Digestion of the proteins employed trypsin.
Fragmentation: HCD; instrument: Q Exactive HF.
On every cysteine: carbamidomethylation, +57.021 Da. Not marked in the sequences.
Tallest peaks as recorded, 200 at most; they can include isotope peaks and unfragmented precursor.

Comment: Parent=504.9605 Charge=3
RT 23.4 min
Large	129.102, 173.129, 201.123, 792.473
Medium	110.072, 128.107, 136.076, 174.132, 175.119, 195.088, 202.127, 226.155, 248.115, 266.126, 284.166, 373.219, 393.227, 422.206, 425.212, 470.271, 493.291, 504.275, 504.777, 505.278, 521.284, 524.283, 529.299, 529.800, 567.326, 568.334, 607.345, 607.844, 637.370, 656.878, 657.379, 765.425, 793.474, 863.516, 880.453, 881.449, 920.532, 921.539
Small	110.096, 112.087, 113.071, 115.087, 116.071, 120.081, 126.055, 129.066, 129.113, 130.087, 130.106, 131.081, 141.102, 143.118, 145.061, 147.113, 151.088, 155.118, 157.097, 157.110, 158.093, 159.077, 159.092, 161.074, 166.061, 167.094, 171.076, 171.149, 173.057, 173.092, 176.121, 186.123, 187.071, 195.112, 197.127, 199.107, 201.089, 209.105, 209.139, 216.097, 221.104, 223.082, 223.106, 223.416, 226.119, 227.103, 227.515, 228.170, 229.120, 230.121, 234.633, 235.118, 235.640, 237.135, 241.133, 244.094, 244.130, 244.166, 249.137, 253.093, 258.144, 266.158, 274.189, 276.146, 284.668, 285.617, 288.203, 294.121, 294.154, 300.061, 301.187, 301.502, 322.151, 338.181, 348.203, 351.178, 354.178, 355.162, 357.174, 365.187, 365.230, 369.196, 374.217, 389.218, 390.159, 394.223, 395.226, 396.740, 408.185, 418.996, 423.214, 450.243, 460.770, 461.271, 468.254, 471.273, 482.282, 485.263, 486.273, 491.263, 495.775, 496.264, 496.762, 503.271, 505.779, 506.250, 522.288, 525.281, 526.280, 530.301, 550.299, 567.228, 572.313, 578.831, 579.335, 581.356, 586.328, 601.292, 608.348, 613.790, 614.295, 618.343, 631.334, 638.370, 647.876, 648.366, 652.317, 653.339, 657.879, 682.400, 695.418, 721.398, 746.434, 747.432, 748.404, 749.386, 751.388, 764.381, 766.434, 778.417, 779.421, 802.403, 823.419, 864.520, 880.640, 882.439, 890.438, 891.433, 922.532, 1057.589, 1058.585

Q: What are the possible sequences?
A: TVVGVHGAPKPPPTR (99%)

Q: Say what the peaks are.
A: 110.072 [Imm-H] | 112.087 [Imm-R-NH3] | 129.066 [int GA] | 129.102 [int VG-CO] | 129.113 [Imm-R] | 130.106 [int VG-CO 13C] | 157.097 [int VG] | 157.110 [y1-H2O] | 158.093 [y1-NH3] | 167.094 [int HG-CO] | 173.129 [a2] | 174.132 [a2 13C] | 175.119 [y1] | 176.121 [y1 13C] | 195.088 [int HG] | 195.112 [int PP] | 199.107 [int PT] | 201.123 [b2] | 202.127 [b2 13C] | 209.139 [int VH-CO] | 226.119 [int GAP] | 226.155 [int PK] | 235.640 [y4^2] | 237.135 [int VH] | 266.126 [int HGA] | 284.166 [y5^2] | 284.668 [y5^2 13C] | 294.154 [int GVH] | 351.178 [int GVHG] | 373.219 [y3] | 393.227 [int VGVH] | 396.740 [y7^2] | 460.770 [y9^2] | 461.271 [y9^2 13C] | 470.271 [y4] | 471.273 [y4 13C] | 529.299 [y10^2] | 529.800 [y10^2 13C] | 530.301 [y10^2 13C2] | 550.299 [y5-NH3] | 567.326 [y5] | 568.334 [y5 13C] | 578.831 [y11^2] | 579.335 [y11^2 13C] | 607.345 [y12^2] | 607.844 [y12^2 13C] | 608.348 [y12^2 13C2] | 647.876 [y13-H2O^2] | 648.366 [y13-NH3^2] | 656.878 [y13^2] | 657.379 [y13^2 13C] | 657.879 [y13^2 13C2] | 695.418 [y6] | 721.398 [b8] | 792.473 [y7] | 793.474 [y7 13C] | 863.516 [y8] | 864.520 [y8 13C] | 920.532 [y9] | 921.539 [y9 13C] | 1057.589 [y10] | 1058.585 [y10 13C]

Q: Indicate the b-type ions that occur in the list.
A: b2 and b8.